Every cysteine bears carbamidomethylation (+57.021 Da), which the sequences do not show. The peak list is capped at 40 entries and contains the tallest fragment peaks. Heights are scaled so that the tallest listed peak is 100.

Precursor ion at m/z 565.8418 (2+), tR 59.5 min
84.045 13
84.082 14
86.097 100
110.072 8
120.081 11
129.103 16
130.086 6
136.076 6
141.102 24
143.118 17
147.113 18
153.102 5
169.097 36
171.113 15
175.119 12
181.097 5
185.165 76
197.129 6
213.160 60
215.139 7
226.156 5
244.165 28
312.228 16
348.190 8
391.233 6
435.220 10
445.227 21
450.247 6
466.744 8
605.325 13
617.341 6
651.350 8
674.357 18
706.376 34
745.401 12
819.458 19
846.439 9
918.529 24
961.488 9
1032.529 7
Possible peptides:
1) LVVITGLSGSGK (very high)
Formula: C50H91N13O16; Mass error: -1.4 ppm; Matched intensity: 64%; From protein: UvrABC system protein A (uvrA, A1B4A0); Residues: 28-39
Marked peaks: 84.082: K-NH3 immonium; 86.097: L/I immonium; 129.103: y1-H2O; 130.086: y1-NH3; 143.118: int. GL-CO; 147.113: y1; 171.113: int. GL; 185.165: a2; 197.129: int. IT-H2O; 213.160: b2; 215.139: int. IT; 312.228: b3; 348.190: y4; 435.220: y5; 605.325: y7; 706.376: y8; 819.458: y9; 918.529: y10

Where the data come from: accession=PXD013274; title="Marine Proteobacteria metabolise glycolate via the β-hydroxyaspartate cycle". Organism of origin: Paracoccus denitrificans PD1222. Recorded for this sample: strain: PD1222; material: cells; time: mid-exponential phase; extract: SDS lysate, tryptic peptides (SP3). Proteins were cut into peptides with trypsin. Run on Q Exactive.